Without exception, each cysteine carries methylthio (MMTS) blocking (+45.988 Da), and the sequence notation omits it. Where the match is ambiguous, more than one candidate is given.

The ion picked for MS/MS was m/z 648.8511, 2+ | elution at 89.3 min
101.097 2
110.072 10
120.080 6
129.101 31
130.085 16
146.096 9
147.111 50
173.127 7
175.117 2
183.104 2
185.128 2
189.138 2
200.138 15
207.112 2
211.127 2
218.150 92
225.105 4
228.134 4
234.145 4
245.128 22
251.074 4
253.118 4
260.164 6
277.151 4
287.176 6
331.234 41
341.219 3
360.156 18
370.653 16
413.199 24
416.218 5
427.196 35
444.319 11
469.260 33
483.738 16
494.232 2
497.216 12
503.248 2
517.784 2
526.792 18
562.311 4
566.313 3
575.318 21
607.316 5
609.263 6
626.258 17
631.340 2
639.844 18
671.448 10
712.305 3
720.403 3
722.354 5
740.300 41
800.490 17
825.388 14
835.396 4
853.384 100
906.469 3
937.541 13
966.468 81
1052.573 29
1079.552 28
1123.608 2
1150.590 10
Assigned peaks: 110.072 (Imm-H) | 120.080 (Imm-F) | 129.101 (y1-H2O) | 130.085 (y1-NH3) | 146.096 (a1) | 147.111 (y1) | 185.128 (int IA) | 200.138 (y2-H2O) | 218.150 (y2) | 228.134 (int NI) | 245.128 (b2) | 331.234 (y3) | 341.219 (int NII) | 360.156 (b3) | 370.653 (b6 2+) | 427.196 (b7 2+) | 444.319 (y4) | 483.738 (b8 2+) | 497.216 (b4) | 517.784 (y9-H2O 2+) | 526.792 (y9 2+) | 562.311 (y10 2+) | 626.258 (b5) | 639.844 (precursor-H2O 2+) | 671.448 (y6) | 712.305 (a6) | 740.300 (b6) | 800.490 (y7) | 825.388 (a7) | 853.384 (b7) | 937.541 (y8) | 966.468 (b8) | 1052.573 (y9) | 1079.552 (b9) | 1123.608 (y10) | 1150.590 (b10)
Rank 1: [Delta:H(2)C(2)]-FADHENIIIAK
Posterior probability: 0.90
Modified residues: an acetaldehyde adduct on the N-terminus; Monoisotopic mass: 1295.6874 Da; Error: +0.2 ppm; Intensity explained: 83%; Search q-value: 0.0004; Protein's organism: Heligmosomoides polygyrus; Order taken from the database: none

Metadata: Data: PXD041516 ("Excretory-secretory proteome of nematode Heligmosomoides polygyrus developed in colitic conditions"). The sample was obtained from Heligmosomoides polygyrus bakeri. Conditions of this sample: material: excretory-secretory products; time: L4 stage (6 days post infection). The sample was digested using trypsin. The spectra were recorded on LTQ Orbitrap Elite.